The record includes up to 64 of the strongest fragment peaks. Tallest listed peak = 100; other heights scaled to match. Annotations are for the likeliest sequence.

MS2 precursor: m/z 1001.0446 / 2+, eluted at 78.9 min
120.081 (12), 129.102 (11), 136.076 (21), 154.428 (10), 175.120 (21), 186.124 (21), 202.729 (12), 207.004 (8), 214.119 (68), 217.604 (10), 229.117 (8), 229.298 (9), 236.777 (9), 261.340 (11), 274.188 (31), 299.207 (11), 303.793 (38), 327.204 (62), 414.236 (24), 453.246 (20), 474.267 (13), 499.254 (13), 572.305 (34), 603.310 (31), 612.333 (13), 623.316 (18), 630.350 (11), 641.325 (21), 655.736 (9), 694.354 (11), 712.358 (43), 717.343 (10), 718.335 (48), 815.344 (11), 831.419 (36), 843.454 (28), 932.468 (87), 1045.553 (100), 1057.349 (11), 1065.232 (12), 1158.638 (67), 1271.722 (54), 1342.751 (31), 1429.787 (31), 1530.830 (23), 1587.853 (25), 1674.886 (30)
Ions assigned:
175.120 → y1
186.124 → a2
214.119 → b2
229.117 → int. LD
274.188 → y2
299.207 → a3
327.204 → b3
414.236 → b4
453.246 → b5-H2O
474.267 → y4
572.305 → b6
603.310 → y5
641.325 → b7-H2O
712.358 → b8-H2O
718.335 → y6
831.419 → y7
843.454 → b9
932.468 → y8
1045.553 → y9
1158.638 → y10
1271.722 → y11
1342.751 → y12
1429.787 → y13
1530.830 → y14
1587.853 → y15
1674.886 → y16
Call: [+43.0058]-GILSGTSALLLTLDEAEVR, highly likely, 85%
Mods: carbamylation on the N-terminus
Chemical formula: C86H149N23O31
Matched intensity: 78%
Cleavages seen: 16 of 18
Source protein: Vinculin (LOC116293823, A0A6P8HPZ5)
Measured neutral mass: 2000.075 Da
Order taken from the database: G1-I2, A16-E17

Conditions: Origin (species): Actinia fragacea. Cleavage enzyme: trypsin. These are HCD spectra acquired on Q Exactive HF.